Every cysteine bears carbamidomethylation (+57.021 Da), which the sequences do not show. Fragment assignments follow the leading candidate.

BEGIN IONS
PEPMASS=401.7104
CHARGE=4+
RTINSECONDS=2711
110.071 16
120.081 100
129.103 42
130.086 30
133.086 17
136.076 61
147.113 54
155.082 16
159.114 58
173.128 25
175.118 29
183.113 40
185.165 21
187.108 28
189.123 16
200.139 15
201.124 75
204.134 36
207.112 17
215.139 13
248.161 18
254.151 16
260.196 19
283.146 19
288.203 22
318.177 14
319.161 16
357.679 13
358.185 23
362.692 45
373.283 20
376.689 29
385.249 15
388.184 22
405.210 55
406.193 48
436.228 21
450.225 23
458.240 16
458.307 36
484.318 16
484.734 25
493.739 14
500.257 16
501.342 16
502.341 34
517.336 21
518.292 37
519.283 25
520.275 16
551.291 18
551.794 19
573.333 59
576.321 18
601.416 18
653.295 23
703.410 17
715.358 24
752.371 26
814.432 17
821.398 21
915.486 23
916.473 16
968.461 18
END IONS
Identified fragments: 147.113 is y1 +K, 204.134 is y2 +G, 319.161 is y3 +N[Deamidated], 406.193 is y4 +S, 519.283 is y5 +I, 653.295 is b6, 752.371 is b7 +V, 376.689 is b7^2+, 450.225 is b8^2+ +F, 493.739 is b9^2+ +S, 129.103 is y1-H2O, 130.086 is y1-NH3, 187.108 is y2-NH3, 388.184 is y4-H2O, 968.461 is b9-H2O, 484.734 is b9-H2O^2+, 110.071 is immonium H, 120.081 is immonium F
Candidate peptides:
- KDHSGQVFSVISN[Deamidated]GK	0.60
- KDHSGQVFSVISNGK picked at isotope +1	0.30

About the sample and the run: Proteins were subjected to digestion with trypsin. Run on Orbitrap Fusion Lumos, fragmented with HCD.